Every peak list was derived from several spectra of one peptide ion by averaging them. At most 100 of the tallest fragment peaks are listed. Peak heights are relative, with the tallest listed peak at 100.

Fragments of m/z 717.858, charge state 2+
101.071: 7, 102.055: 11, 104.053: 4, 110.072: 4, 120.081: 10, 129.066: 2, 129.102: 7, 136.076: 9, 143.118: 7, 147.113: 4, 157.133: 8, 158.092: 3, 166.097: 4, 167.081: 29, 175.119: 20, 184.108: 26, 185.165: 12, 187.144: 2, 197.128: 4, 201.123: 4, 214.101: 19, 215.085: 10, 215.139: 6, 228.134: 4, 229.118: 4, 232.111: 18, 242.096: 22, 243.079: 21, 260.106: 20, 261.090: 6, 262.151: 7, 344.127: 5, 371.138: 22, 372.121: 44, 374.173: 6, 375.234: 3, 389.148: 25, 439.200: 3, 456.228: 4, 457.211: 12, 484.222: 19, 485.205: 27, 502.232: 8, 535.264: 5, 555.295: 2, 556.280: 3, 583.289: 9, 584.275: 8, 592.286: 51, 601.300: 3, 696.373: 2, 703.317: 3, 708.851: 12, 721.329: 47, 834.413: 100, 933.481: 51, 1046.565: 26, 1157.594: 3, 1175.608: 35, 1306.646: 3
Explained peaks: y1 +R 175.119 | y2 +S 262.151 | y3 +L 375.234 | y4 +C[Carbamidomethyl] 535.264 | y5 +G 592.286 | y6 +E 721.329 | y7 +L 834.413 | y8 +V 933.481 | y9 +L 1046.565 | y10 +E 1175.608 | y11 +M 1306.646 | b2 +QM 260.106 | b3 +E 389.148 | b4 +L 502.232 | b5 +V 601.300 | y1-NH3 158.092 | y6-H2O 703.317 | y10-H2O 1157.594 | b2-H2O 242.096 | b2-NH3 243.079 | b3-H2O 371.138 | b3-NH3 372.121 | b4-H2O 484.222 | b4-NH3 485.205 | b5-H2O 583.289 | b5-NH3 584.275 | b6-H2O 696.373 | a1 101.071 | a2 232.111 | precursor-H2O(2+) 708.851 | internal-LS 201.123 | internal-ME 261.090 | internal-MEL 374.173 | imm. E 102.055 | imm. M 104.053
Peptide call: QMELVLEGC[Carbamidomethyl]LSR (confidence 0.99)
Elemental formula: C59H103N17O20S2 | Calculated monoisotopic mass: 1433.7007 Da | Explained intensity: 76% | Residues whose order the peaks leave open: none

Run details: Taxonomy: Escherichia coli. MS/MS fragmentation: HCD.